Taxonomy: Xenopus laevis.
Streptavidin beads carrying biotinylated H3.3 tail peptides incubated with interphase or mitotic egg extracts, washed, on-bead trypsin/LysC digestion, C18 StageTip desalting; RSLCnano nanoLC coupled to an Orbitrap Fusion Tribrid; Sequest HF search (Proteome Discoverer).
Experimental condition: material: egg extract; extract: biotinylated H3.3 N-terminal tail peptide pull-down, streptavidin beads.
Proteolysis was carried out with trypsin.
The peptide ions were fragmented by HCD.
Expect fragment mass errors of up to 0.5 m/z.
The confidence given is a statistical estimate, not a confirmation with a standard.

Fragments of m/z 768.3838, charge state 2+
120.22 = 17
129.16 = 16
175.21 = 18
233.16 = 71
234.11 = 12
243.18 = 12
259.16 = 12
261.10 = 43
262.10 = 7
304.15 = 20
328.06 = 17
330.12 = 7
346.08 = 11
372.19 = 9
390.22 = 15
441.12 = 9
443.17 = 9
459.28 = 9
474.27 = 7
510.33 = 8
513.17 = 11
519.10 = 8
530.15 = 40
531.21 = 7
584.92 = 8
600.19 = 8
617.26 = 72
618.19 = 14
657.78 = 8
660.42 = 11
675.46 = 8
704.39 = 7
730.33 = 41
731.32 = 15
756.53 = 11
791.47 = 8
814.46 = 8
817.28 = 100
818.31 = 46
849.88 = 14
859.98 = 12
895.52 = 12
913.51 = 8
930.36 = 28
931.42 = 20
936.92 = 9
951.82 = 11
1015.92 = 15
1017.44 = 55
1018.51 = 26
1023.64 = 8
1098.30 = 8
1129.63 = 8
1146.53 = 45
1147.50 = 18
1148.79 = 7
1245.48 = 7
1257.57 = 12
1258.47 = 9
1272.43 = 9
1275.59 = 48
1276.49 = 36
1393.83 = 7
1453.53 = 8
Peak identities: y1 175.21 | y2 304.15 | y4 530.15 | y5 617.26 | y6 730.33 | y7 817.28 | y8 930.36 | y9 1017.44 | y10 1146.53 | y11 1275.59 | b2 261.10 | b3 390.22 | b4 519.10 | y4-17 513.17 | y5-17 600.19 | y8-17 913.51 | y11-18 1257.57 | b2-18 243.18 | b3-18 372.19 | a2 233.16 | y4 13C 531.21 | y5 13C 618.19 | y6 13C 731.32 | y7 13C 818.31 | y8 13C 931.42 | y9 13C 1018.51 | y10 13C 1147.50 | y11-18 13C 1258.47 | y11 13C 1276.49
Call: FLEESLSLSPEER [very strong, 99%]
Modified residues: none | Theoretical neutral mass: 1534.7515 Da | Share of listed intensity explained: 71% | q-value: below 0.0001 | Protein's organism: Xenopus laevis | Precursor neutral mass: 1534.753 Da